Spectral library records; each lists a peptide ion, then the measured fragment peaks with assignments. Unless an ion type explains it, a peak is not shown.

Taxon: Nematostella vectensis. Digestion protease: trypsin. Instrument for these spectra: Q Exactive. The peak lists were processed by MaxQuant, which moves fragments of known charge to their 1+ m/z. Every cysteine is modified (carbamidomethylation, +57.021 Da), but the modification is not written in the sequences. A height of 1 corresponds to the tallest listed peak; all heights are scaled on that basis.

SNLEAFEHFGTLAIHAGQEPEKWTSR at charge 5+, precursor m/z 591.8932
215.1387 / 0.09 <int TL>, 219.1127 / 0.06 <int AF>, 243.1340 / 0.08 <int LE>, 315.1672 / 0.05 <b3>, 414.1749 / 0.06 <int FEH>, 549.2787 / 0.25 <y4>,
677.3646 / 0.12 <y5>, 806.4086 / 0.06 <y6>, 838.0838 / 0.06 <y22^3>, 903.4653 / 0.40 <y7>, 1217.5887 / 0.29 <y10>, 1288.6271 / 0.50 <y11>,
1425.6885 / 1.00 <y12>, 1538.7686 / 0.14 <y13>, 1609.7869 / 0.18 <y14>, 1880.9551 / 0.28 <y17>, 2028.0251 / 0.12 <y18>, 2165.0857 / 0.23 <y19>,
2276.1204 / 0.07 <y20-H2O>, 2441.2000 / 0.26 <y21>, 2512.2356 / 0.79 <y22>, 2623.2656 / 0.35 <y23-H2O>, 2641.2673 / 0.44 <y23>, 2754.3572 / 0.34 <y24>
Posterior probability: 99%

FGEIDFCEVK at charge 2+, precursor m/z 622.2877
129.1022 / 1.00 <y1-H2O>, 130.0863 / 0.47 <y1-NH3>, 133.0429 / 0.27 <imm. C(cam)>, 147.1128 / 0.65 <y1>, 177.1021 / 0.15 <a2>, 205.0970 / 0.73 <b2>,
246.1809 / 0.14 <y2>, 334.1396 / 0.54 <b3>, 682.3228 / 0.32 <y5>, 797.3511 / 0.91 <y6>, 910.4308 / 0.61 <y7>, 1039.4760 / 0.17 <y8>,
1096.4906 / 0.67 <y9>
Posterior probability: 99%